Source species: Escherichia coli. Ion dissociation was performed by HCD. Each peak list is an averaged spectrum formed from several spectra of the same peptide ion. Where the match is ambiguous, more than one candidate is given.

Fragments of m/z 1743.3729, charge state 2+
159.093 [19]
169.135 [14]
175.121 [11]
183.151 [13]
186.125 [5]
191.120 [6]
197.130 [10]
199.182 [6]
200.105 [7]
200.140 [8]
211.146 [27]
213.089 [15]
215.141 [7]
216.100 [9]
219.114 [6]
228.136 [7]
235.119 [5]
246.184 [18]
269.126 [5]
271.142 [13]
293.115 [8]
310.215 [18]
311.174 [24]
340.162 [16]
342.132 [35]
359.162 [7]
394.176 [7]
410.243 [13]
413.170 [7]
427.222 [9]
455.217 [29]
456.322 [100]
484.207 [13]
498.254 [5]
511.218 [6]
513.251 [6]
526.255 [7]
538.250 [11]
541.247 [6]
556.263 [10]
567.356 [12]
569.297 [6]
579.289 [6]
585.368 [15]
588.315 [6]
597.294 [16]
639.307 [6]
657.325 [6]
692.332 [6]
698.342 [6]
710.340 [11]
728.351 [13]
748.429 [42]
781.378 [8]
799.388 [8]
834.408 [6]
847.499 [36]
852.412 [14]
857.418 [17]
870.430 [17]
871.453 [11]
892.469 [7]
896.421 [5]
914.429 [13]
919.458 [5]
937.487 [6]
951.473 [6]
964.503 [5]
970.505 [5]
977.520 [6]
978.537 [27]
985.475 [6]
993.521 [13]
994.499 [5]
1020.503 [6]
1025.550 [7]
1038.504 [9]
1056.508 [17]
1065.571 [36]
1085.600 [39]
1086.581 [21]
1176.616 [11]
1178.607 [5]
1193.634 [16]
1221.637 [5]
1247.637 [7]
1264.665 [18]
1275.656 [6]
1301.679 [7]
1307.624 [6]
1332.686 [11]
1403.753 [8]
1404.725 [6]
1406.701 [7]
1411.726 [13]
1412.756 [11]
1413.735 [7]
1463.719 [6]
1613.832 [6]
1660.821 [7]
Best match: WPVNVGPLNPHLYTPNQM[Oxidation]FAQSMVYEPLVK 0.80 / W[Oxidation]PVNVGPLNPHLYTPNQMFAQSMVYEPLVK 0.10
The site of the modification is ambiguous.
Protein's organism: Escherichia coli
Ions assigned (first sequence): 159.093 W immonium, 246.184 y2, 271.142 internal NVG, 310.215 internal PLV, 311.174 internal PVN, 340.162 internal PNQ, 410.243 internal PVNV, 456.322 y4, 567.356 y5-H2O, 585.368 y5, 748.429 y6, 847.499 y7, 964.503 b17 2+, 977.520 b9, 978.537 y8, 1065.571 y9, 1176.616 y10-NH3, 1193.634 y10, 1247.637 y11-NH3, 1264.665 y11, 1411.726 y12